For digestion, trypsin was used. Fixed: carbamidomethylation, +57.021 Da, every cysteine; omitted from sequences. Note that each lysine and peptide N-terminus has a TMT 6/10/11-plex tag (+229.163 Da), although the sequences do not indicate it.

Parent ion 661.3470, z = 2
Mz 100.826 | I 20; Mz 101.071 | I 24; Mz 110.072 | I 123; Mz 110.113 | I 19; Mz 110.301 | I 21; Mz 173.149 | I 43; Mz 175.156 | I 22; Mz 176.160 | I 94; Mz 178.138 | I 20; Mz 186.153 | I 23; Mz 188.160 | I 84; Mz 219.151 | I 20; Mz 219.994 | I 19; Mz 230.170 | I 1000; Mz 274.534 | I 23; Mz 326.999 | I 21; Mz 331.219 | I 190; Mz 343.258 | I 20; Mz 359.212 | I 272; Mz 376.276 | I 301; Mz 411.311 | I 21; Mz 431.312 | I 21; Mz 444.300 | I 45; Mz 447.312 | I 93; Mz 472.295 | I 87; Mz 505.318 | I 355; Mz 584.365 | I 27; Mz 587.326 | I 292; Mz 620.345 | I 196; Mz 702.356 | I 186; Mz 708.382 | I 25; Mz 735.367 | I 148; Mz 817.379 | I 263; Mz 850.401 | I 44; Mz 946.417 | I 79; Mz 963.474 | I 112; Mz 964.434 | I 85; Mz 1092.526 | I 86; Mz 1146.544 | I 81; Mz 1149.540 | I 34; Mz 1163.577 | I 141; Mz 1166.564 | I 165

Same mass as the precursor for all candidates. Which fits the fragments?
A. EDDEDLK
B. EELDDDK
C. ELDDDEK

ELDDDEK, choice C.

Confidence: 99%
Peak labels: intact tag (230.170), a1 (331.219), b1 (359.212), y1 (376.276), a2 (444.300), b2 (472.295), y2 (505.318), b3 (587.326), y3 (620.345), b4 (702.356), y4 (735.367), b5 (817.379), y5 (850.401), b6 (946.417), y6 (963.474)